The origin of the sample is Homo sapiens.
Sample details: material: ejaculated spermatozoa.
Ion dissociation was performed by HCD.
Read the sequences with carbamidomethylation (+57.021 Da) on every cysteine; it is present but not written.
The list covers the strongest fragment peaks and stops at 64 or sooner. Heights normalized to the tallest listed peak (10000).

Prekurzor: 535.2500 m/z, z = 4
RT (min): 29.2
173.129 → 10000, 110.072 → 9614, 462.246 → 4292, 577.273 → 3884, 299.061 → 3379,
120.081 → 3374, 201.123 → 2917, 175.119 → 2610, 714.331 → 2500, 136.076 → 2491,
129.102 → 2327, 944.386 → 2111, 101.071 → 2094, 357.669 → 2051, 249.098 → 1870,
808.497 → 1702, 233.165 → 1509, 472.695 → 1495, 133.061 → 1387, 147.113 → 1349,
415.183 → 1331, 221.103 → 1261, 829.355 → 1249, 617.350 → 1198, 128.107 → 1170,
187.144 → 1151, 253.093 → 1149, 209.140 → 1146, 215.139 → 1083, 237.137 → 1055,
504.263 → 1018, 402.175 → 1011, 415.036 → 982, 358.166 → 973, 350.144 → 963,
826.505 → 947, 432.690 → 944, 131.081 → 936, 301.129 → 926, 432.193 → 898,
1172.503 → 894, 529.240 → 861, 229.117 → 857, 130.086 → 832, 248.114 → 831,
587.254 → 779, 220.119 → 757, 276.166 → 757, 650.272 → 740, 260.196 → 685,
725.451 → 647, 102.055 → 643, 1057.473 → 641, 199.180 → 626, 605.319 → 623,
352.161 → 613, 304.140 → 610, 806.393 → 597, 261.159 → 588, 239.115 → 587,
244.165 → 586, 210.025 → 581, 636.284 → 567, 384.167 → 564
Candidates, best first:
* SIQHTYHVDIN(deam)DHDWTR (99%)
Mods: deamidation on N11
Theoretical neutral mass: 2136.9613 Da
Mass error: +4.5 ppm
Bond coverage: 11 of 16
Source protein: Semenogelin-2 (SEMG2, Q02383)
Species: Homo sapiens
Measured neutral mass: 2136.971 Da
Order not fixed by the main ion series: S1-I2, Q3-H7
Explained peaks: 175.119 y1 | 276.166 y2 | 462.246 y3 | 577.273 y4 | 714.331 y5 | 357.669 y5²⁺ | 829.355 y6 | 415.183 y6²⁺ | 944.386 y7 | 472.695 y7²⁺ | 1057.473 y8 | 529.240 y8²⁺ | 1172.503 y9 | 636.284 y10²⁺ | 201.123 b2 | 173.129 a2 | 209.140 int HV-CO | 221.103 int HT-H2O | 229.117 int DI | 237.137 int HV | 239.115 int HT | 253.093 int DH | 301.129 int YH | 352.161 int HVD | 384.167 int HTY-H2O | 402.175 int HTY | 101.071 imm Q | 110.072 imm H | 136.076 imm Y